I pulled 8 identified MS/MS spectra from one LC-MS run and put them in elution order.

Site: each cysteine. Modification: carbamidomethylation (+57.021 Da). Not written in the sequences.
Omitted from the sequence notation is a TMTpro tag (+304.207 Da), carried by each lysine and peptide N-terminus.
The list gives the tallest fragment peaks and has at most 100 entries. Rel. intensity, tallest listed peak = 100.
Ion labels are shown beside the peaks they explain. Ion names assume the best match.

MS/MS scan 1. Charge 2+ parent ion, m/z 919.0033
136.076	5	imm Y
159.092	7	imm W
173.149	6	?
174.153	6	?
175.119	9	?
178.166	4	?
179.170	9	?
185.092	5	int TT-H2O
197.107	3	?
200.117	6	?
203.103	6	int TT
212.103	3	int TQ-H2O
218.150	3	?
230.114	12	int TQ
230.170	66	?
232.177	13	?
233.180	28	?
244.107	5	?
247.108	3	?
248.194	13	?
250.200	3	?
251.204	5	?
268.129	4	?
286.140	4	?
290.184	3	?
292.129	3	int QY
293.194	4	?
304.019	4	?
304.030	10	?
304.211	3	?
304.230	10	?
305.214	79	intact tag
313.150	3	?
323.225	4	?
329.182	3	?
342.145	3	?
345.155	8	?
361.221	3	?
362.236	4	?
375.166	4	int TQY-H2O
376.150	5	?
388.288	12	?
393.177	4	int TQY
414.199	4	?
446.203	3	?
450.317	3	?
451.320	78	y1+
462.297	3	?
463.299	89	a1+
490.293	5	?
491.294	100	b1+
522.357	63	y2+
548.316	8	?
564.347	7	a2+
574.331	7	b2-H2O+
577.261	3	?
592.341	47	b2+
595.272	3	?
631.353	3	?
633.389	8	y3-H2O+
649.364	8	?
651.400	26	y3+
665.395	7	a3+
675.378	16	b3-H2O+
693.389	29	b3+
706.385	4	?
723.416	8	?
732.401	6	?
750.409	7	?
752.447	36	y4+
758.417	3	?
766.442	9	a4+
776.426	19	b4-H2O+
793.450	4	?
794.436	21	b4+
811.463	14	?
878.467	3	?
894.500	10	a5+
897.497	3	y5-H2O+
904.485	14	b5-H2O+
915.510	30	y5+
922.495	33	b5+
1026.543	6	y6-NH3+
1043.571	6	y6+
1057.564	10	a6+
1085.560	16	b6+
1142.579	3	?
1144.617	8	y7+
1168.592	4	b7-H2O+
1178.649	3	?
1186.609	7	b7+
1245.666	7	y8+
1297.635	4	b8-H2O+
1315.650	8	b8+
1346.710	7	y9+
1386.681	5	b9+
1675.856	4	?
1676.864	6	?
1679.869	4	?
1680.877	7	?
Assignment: WTTTQYTEAK
Probability correct: 0.99
Could also be: none found
Precursor error: +0.3 ppm
Matched intensity: 69%
Protein: Dimethylglycine dehydrogenase, mitochondrial (Dmgdh, Q63342)

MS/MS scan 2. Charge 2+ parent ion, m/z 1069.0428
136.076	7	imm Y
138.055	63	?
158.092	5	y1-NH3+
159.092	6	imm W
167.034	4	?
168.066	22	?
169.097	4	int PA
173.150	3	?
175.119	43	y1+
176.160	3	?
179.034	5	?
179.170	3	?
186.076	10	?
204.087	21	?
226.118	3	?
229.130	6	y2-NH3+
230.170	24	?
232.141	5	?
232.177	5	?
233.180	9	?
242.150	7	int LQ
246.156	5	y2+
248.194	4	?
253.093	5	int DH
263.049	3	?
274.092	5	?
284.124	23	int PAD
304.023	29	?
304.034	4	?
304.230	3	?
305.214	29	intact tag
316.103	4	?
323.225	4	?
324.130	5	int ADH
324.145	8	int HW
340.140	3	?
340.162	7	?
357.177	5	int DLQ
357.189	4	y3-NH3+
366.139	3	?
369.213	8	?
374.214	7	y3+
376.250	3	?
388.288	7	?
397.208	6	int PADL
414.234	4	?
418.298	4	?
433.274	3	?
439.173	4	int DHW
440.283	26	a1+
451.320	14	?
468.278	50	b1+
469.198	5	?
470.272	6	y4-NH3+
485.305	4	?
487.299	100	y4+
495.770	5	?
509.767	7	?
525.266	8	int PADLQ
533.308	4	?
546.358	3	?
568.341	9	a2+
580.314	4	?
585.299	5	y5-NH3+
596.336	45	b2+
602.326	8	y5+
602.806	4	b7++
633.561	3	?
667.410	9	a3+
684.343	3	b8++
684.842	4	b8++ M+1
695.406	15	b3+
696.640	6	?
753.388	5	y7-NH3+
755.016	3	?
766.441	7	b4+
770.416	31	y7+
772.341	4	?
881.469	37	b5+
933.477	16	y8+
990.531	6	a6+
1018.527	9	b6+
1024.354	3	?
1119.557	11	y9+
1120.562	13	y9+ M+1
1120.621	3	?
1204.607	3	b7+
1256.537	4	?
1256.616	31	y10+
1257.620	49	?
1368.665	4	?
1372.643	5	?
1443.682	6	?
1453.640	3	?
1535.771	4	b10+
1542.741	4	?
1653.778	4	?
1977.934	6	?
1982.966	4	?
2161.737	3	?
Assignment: YQVADHWYPADLQAR
Probability correct: 0.99
Could also be: none found
Precursor error: -0.1 ppm
Matched intensity: 60%
Protein: Glutathione S-transferase theta-2 (Gstt2, P30713)

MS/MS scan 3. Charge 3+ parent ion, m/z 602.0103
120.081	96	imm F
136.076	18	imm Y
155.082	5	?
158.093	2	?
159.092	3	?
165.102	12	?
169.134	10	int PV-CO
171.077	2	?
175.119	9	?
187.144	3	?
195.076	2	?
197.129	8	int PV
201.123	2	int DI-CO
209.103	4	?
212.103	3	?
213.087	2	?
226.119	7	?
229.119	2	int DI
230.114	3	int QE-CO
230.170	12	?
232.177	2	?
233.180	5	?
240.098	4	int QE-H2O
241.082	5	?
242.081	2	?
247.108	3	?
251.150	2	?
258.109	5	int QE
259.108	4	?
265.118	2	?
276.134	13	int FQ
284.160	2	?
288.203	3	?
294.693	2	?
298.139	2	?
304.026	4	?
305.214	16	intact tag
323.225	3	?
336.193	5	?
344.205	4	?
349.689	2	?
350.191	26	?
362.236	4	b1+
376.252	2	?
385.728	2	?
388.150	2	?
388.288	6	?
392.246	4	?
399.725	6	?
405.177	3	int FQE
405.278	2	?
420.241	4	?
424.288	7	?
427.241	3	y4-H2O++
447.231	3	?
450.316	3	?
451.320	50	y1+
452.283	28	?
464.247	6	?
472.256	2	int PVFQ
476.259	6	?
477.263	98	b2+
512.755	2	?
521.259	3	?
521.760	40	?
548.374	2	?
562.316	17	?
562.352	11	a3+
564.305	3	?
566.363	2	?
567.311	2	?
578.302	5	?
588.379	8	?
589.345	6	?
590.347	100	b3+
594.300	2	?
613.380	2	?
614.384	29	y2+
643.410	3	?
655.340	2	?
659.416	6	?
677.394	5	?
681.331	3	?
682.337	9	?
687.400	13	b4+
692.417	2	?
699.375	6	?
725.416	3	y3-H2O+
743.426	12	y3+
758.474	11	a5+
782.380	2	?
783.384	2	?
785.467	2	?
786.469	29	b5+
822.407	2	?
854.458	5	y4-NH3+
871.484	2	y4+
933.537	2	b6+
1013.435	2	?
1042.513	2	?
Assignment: GDIPVFQEYK
Probability correct: 0.99
Could also be: none found
Precursor error: +1.5 ppm
Matched intensity: 60%
Protein: Cytochrome P450 2E1 (Cyp2e1, P05182)

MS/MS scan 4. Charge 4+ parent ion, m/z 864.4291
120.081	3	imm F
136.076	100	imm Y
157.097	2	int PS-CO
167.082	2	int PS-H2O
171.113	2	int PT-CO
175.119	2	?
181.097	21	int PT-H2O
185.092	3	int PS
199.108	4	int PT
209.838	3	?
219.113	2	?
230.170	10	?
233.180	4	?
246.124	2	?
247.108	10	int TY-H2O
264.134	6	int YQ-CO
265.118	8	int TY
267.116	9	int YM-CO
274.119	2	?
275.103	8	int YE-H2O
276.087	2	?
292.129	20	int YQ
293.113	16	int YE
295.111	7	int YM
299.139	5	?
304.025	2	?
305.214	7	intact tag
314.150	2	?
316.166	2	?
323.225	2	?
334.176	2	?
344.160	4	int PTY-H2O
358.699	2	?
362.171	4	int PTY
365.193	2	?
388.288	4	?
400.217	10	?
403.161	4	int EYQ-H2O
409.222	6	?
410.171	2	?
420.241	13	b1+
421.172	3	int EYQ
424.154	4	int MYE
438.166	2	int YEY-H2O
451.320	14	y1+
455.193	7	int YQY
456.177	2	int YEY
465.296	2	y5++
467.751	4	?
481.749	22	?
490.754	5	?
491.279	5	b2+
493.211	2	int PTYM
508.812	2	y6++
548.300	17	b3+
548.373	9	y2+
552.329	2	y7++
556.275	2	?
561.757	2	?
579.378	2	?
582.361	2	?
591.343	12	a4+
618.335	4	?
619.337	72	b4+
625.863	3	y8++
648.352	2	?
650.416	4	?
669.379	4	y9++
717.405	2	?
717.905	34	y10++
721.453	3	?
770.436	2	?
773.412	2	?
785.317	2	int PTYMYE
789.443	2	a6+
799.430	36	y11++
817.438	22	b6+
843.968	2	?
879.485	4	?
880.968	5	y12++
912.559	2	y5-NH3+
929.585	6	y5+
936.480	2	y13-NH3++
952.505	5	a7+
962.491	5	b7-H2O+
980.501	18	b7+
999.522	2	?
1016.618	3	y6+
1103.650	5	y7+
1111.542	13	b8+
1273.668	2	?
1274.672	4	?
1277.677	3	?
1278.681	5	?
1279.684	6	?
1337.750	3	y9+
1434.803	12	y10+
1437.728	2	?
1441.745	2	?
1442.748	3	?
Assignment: DAGAPTYMYEYQYYPSFSSPQRPK
Probability correct: 0.99
Could also be: none found
Precursor error: +1.0 ppm
Matched intensity: 78%
Protein: Liver carboxylesterase 1F (Ces1f, Q64573)

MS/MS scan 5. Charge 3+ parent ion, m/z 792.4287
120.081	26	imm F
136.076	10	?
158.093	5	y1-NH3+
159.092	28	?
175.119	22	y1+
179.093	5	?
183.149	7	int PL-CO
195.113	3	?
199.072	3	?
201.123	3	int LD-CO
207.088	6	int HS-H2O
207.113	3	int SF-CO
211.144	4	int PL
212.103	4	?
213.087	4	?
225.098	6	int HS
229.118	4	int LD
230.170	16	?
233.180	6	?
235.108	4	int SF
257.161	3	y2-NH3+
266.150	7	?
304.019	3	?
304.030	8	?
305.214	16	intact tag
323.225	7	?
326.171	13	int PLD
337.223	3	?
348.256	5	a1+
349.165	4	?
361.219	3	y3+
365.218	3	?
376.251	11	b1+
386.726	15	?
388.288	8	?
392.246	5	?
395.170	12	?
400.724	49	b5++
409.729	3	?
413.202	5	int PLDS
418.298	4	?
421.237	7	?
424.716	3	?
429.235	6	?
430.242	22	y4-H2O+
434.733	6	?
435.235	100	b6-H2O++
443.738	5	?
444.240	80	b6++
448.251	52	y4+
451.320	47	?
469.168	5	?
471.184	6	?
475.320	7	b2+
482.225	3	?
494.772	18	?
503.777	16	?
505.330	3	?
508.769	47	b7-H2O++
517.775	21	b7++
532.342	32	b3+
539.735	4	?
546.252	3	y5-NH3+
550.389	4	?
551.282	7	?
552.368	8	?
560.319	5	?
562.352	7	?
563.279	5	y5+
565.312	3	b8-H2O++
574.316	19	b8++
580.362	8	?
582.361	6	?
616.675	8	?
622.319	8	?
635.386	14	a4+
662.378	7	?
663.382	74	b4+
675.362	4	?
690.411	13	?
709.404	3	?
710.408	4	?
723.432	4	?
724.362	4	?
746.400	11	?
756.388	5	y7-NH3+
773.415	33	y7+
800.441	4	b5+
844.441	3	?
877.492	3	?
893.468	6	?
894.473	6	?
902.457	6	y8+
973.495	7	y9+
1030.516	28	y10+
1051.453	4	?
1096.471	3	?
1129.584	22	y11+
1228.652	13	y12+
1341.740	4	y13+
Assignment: AVGMHSFLVVGAEPLDSSVR
Probability correct: 0.99
Could also be: none found
Precursor error: +0.1 ppm
Matched intensity: 65%
Protein: Haloacid dehalogenase-like hydrolase domain-containing protein 3 (Hdhd3, A6J7V3)

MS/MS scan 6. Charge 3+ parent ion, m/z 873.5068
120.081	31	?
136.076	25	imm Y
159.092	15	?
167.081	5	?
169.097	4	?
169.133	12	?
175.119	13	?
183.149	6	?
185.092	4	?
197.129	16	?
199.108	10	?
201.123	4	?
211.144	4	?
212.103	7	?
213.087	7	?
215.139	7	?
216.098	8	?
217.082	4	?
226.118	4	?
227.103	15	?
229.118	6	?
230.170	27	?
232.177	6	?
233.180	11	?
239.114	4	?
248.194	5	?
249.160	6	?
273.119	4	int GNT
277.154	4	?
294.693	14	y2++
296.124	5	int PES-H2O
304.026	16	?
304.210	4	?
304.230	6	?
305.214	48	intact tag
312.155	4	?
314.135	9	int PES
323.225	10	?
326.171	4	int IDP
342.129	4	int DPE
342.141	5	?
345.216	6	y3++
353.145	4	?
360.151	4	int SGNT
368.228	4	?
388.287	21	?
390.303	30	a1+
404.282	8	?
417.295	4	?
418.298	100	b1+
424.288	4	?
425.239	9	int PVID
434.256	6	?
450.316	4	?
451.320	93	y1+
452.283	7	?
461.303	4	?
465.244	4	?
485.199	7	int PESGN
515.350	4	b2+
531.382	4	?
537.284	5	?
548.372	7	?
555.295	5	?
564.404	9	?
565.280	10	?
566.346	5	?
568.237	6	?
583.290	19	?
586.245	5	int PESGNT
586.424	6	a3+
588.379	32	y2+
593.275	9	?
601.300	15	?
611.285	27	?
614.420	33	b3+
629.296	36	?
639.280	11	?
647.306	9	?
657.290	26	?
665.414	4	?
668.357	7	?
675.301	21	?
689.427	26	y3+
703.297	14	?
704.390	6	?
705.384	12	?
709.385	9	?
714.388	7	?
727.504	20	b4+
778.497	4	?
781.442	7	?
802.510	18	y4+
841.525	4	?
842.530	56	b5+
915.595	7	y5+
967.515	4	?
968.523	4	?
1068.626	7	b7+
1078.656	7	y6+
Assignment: LPVIDPESGNTLYILTHK
Probability correct: 0.99
Could also be: none found
Precursor error: +0.4 ppm
Matched intensity: 47%
Protein: 5'-AMP-activated protein kinase subunit gamma-1 (Prkag1, P80385)

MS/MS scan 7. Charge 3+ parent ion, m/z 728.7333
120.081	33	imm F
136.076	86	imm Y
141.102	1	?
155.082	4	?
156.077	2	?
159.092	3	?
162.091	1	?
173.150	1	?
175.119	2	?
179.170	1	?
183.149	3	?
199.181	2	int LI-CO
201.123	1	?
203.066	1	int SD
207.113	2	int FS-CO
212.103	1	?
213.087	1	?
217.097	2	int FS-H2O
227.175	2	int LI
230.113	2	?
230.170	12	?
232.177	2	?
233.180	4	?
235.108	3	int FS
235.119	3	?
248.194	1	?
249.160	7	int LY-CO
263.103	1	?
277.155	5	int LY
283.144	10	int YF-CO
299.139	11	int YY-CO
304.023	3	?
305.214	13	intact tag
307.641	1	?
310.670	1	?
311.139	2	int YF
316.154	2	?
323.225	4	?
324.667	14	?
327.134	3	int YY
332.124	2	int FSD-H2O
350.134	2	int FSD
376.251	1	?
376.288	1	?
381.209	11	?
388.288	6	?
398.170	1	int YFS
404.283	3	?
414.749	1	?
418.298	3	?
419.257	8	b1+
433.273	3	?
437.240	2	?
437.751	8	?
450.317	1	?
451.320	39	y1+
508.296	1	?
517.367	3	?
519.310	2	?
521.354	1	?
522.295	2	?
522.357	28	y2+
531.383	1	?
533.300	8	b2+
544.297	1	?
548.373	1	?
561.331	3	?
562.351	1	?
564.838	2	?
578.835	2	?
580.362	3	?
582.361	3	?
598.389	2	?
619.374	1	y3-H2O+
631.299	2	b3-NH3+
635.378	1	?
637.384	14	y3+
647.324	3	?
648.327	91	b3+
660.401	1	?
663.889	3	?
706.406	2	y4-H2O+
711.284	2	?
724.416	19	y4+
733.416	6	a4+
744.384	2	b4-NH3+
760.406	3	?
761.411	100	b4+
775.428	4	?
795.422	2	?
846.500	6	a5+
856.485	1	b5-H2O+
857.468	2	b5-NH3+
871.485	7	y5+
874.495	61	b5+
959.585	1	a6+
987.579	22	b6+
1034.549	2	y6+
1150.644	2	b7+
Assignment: NNDLILYYFSDAK
Probability correct: 0.99
Could also be: none found
Precursor error: +1.0 ppm
Matched intensity: 79%
Protein: Long-chain-fatty-acid--CoA ligase 5 (Acsl5, O88813)

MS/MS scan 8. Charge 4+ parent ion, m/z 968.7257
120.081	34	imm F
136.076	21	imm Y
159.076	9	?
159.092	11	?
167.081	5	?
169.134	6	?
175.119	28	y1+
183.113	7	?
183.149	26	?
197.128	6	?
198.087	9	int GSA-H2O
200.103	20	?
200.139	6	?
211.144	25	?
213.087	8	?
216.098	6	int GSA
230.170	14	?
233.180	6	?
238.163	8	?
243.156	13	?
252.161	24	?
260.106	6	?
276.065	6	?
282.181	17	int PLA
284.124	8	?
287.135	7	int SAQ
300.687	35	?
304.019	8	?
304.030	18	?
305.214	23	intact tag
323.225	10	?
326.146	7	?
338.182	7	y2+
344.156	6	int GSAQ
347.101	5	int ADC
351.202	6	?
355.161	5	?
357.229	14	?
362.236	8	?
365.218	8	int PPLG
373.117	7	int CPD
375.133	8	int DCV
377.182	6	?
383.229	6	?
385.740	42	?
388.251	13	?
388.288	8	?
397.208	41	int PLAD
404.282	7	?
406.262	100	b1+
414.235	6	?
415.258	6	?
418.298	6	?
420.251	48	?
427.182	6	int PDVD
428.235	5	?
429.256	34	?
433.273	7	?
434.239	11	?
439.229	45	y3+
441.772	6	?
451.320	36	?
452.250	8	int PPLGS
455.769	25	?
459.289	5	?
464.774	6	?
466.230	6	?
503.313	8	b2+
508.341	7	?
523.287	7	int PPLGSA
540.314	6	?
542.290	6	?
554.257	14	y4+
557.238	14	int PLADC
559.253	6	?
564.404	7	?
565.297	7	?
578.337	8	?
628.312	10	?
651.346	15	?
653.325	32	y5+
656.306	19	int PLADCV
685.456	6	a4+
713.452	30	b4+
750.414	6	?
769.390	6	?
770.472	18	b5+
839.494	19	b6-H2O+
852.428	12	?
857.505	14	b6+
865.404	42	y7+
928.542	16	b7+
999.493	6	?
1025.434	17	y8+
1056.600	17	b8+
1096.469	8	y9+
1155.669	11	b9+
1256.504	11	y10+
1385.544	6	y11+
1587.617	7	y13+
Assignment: TPPLGSAQVPLADCVLTFLAMECACPDVDTYR
Probability correct: 0.99
Could also be: none found
Precursor error: +2.9 ppm
Matched intensity: 50%
Protein: Similar to indolethylamine N-methyltransferase, isoform CRA_a (Inmt, A6K0X3)

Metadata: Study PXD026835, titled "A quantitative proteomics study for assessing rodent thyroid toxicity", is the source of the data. The sample under study is from Rattus norvegicus. Conditions of this sample: strain: Wistar (RjHan:WI), male; material: liver; fraction: 2. Proteolysis: trypsin. The mass spectrometer used was Q Exactive HF, with HCD as the fragmentation method.